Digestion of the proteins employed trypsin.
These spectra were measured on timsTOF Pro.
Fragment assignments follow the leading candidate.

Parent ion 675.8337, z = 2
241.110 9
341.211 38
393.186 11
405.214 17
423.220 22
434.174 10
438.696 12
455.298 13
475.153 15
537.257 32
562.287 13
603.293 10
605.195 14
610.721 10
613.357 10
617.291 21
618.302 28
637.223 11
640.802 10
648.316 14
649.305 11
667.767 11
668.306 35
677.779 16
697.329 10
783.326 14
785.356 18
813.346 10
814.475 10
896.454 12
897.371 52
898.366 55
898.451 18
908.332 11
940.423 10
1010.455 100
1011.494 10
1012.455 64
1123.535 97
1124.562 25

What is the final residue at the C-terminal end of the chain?
Residue: lysine (K).

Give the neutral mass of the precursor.
The neutral mass is 1349.653 Da, from (m/z − 1.00728) × 2.

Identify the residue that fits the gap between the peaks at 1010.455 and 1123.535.
Gap of 113.080 observed, consistent with residue mass 113.084 for leucine or isoleucine (L/I).

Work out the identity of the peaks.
{"423.220": "y3+", "537.257": "y4+", "668.306": "y5+", "783.326": "y6+", "897.371": "y7+", "1010.455": "y8+", "1123.535": "y9+", "341.211": "b3+", "405.214": "y3-H2O+", "617.291": "y10-H2O++"}

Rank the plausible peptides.
1. VQIINDMNEFK	secure, 99%